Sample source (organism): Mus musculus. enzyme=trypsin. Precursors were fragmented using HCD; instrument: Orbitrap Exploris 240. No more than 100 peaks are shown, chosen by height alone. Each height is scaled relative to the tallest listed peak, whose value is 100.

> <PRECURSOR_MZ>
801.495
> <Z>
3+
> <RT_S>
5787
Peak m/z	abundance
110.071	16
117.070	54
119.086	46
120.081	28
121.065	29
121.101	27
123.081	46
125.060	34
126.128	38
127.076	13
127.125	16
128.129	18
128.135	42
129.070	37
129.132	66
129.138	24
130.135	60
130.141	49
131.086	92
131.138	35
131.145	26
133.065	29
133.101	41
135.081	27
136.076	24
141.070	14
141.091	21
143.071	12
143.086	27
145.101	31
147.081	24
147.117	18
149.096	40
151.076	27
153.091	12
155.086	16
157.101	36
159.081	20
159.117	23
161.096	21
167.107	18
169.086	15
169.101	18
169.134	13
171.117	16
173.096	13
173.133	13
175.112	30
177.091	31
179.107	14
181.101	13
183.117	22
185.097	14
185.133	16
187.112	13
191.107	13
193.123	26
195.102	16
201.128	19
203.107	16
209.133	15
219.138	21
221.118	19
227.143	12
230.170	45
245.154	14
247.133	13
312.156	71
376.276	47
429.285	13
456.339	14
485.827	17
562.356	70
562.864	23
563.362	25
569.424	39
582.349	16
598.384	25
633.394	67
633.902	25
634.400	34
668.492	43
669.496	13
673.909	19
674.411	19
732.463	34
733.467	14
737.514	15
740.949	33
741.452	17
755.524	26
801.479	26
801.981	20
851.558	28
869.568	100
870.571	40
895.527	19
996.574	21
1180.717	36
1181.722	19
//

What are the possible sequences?
[+229.1629]-LLIVSNPVDILTYVAWK[+229.1629]
ID confidence: confident

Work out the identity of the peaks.
126.13: reporter ion
127.13: reporter ion
128.13: reporter ion
128.14: reporter ion
129.13: reporter ion
129.14: reporter ion
130.14: reporter ion
130.14: reporter ion
131.14: reporter ion
131.15: reporter ion
136.08: imm(Y)
230.17: whole tag
312.16: int PVD
376.28: y1
456.34: b2
562.36: y2
563.36: y2 M+1
569.42: b3
633.39: y3
634.40: y3 M+1
668.49: b4
669.50: b4 M+1
732.46: y4
733.47: y4 M+1
737.51: b5-18
755.52: b5
851.56: b6-18
869.57: b6
870.57: b6 M+1
895.53: y5
996.57: y6
1180.72: b9
1181.72: b9 M+1

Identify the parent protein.
L-lactate dehydrogenase A chain (Ldha, P06151), residues 133 to 149.

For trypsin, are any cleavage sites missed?
Count: 0.